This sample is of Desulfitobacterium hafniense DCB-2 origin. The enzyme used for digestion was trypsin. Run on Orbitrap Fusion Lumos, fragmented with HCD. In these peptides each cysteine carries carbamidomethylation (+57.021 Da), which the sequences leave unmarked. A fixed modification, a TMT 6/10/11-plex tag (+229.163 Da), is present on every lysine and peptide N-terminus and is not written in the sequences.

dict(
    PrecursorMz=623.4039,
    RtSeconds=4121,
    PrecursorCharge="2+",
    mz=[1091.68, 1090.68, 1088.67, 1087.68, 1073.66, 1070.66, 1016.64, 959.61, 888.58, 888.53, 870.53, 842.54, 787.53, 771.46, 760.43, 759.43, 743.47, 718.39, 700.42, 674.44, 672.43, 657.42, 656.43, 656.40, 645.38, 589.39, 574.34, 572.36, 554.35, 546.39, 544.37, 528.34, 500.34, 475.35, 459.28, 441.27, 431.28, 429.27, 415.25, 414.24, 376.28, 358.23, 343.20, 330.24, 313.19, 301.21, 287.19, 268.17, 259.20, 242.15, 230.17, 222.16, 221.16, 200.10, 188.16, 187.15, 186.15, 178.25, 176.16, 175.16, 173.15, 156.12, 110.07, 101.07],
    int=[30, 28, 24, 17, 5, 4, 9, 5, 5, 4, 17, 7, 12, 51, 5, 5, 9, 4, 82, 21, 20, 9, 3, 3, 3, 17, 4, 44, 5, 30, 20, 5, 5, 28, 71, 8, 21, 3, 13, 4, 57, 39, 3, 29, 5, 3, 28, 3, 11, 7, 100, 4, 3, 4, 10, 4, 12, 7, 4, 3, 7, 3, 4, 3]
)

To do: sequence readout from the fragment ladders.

Precursor m/z 623.4039 at 2+ works out to 1244.793 Da neutral mass.

y-ion series, C-terminus onward, starting at 19.018 (water plus a proton):
y1 376.28: +357.26 = K(+229.16)
y2 475.35: +99.07 = V
y3 546.39: +71.04 = A
y4 674.44: +128.05 = Q
y5 787.53: +113.09 = L/I
y6 888.58: +101.05 = T
y7 959.61: +71.03 = A
Mass difference, last y ion to MH+: 286.19 = G with the terminal +229.16

In the b series, reading runs from the N-terminus and begins at a proton (1.007):
b1 287.19: +286.18 = G with the terminal +229.16
b2 358.23: +71.04 = A
b3 459.28: +101.05 = T
b4 572.36: +113.08 = L/I
b5 700.42: +128.06 = Q
b6 771.46: +71.04 = A
b7 870.53: +99.07 = V
Gap between the last b ion and the whole peptide (MH+, less water): 357.26 = K(+229.16)

For the matched peptide, GATLQAVK, the calculated mass is 1244.786 Da. The ladders do not distinguish L from I.

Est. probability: 99%
Interpreted peaks: 230.17 (tag ion), 700.42 (b5+), 459.28 (b3+), 376.28 (y1+), 771.46 (b6+), 572.36 (b4+), 358.23 (b2+), 546.39 (y3+), 330.24 (a2+), 475.35 (y2+), 287.19 (b1+), 674.44 (y4+), 431.28 (a3+), 544.37 (a4+), 672.43 (a5+), 870.53 (b7+), 787.53 (y5+), 259.20 (a1+), 743.47 (a6+), 657.42 (y4-NH3+), 441.27 (b3-H2O+), 242.15 (internal LQ), 842.54 (a7+), 888.58 (y6+), 554.35 (b4-H2O+), 959.61 (y7+), 313.19 (internal LQA), 200.10 (internal QA), 414.24 (internal ATLQ), 656.43 (y4-H2O+), 343.20 (internal TLQ), 101.07 (imm Q)